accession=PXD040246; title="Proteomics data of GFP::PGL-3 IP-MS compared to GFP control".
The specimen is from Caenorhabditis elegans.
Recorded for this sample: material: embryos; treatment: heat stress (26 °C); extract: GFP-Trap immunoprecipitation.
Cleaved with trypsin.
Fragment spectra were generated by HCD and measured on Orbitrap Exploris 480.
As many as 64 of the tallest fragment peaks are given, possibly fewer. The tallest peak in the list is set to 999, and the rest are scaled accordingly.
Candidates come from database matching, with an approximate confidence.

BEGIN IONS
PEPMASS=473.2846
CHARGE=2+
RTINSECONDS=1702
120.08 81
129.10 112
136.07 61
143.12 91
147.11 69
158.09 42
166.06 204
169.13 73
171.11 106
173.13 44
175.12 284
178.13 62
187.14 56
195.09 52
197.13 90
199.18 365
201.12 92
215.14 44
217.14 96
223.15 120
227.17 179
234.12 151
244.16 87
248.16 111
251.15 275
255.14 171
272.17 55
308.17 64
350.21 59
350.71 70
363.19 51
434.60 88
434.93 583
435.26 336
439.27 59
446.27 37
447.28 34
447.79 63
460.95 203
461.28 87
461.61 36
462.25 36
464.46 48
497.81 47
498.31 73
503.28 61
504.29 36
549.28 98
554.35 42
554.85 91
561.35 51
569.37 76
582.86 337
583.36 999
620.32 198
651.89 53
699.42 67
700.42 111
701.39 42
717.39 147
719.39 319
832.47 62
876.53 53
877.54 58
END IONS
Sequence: LLVASVDTK, probability 99%
Elemental formula: C42H76N10O14; Backbone bonds with an ion: 8 of 8; Precursor neutral mass: 944.555 Da
Fragment ions: 199.18 a2, 719.39 y7, 620.32 y6, 227.17 b2, 129.10 y1-H2O, 248.16 y2, 549.28 y5, 147.11 y1, 832.47 y8, 363.19 y3, 462.25 y4